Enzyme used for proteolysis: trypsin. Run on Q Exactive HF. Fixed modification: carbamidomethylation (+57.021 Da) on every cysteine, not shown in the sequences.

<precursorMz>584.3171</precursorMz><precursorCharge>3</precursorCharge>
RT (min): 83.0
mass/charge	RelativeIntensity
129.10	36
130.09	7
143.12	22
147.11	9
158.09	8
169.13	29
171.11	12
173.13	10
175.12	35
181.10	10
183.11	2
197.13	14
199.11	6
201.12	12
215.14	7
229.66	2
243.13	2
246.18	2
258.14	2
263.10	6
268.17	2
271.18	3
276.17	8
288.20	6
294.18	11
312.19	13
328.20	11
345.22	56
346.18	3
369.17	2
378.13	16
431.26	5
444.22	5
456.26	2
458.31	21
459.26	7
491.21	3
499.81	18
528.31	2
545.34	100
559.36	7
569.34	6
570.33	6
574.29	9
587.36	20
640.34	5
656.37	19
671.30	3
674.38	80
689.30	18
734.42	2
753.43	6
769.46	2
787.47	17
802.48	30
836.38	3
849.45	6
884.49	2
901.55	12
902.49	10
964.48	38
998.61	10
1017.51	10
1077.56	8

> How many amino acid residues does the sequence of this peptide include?
Peptide length = 15 residues.

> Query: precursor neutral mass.
From (m/z − 1.00728) × 3 we get 1749.929 Da.

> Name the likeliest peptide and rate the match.
KFPTLFDDLESIGIR (firm)

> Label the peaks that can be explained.
175.12 -> y1, 288.20 -> y2, 345.22 -> y3, 458.31 -> y4, 229.66 -> y4++, 545.34 -> y5, 674.38 -> y6, 787.47 -> y7, 902.49 -> y8, 1017.51 -> y9, 276.17 -> b2, 587.36 -> b5, 294.18 -> b5++, 734.42 -> b6, 849.45 -> b7, 964.48 -> b8, 1077.56 -> b9, 158.09 -> y1-NH3, 271.18 -> y2-NH3, 328.20 -> y3-NH3, 528.31 -> y5-NH3, 656.37 -> y6-H2O, 769.46 -> y7-H2O, 884.49 -> y8-H2O, 574.29 -> y10-NH3++, 456.26 -> b4-H2O, 569.34 -> b5-H2O, 570.33 -> b5-NH3, 559.36 -> a5, 143.12 -> IG-CO internal, 171.11 -> IG internal, 173.13 -> SI-CO internal, 181.10 -> PT-H2O internal, 183.11 -> SI-H2O internal, 197.13 -> TL-H2O internal, 199.11 -> PT internal, 201.12 -> SI internal, 215.14 -> TL internal, 243.13 -> LE internal, 258.14 -> SIG internal, 263.10 -> FD internal, 312.19 -> PTL internal, 378.13 -> FDD internal, 459.26 -> FPTL internal, 491.21 -> LFDD internal

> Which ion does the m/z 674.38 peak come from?
At m/z 674.38 the ion is y6, which denotes the last 6 residues (ESIGIR), charge 1+.

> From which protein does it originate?
Uncharacterized protein (DPMN_059662, A0A9D4HGV9), residues 523 to 537 (other genes whose proteins hold it: 1).

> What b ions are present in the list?
b2, b5, b6, b7, b8 and b9.